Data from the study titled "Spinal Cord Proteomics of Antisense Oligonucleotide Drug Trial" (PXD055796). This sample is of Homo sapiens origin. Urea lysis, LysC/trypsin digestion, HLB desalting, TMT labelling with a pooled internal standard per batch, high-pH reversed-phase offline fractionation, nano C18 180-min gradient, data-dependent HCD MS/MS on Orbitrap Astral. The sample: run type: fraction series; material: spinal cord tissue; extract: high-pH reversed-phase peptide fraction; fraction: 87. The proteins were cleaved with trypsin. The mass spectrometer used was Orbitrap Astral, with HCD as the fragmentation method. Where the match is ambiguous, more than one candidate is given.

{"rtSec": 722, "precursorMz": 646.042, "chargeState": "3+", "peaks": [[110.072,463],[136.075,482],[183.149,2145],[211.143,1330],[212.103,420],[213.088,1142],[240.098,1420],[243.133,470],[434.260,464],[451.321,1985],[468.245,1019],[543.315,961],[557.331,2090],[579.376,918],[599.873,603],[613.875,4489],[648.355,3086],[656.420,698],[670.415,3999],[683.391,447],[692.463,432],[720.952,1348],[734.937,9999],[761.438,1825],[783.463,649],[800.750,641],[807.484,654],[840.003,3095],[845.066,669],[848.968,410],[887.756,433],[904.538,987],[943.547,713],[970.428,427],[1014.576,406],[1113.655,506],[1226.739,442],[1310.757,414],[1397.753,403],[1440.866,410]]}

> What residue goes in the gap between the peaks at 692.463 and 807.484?
The observed gap, 115.021, agrees with the residue mass of aspartate (D), 115.027.

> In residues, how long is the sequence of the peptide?
A total of 12 residues.

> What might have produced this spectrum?
(tmtpro)-IDDILSAPDLQK(tmtpro) (good)

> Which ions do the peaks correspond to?
451.321 y1, 579.376 y2, 648.355 b3, 692.463 y3, 761.438 b4, 807.484 y4, 904.538 y5, 943.547 b6-H2O, 1014.576 b7-H2O

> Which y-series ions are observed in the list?
y1, y2, y3, y4 and y5.

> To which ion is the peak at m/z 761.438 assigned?
m/z 761.438: b4, the first 4 residues (IDDI), charge 1+.

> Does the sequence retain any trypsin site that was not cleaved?
Zero.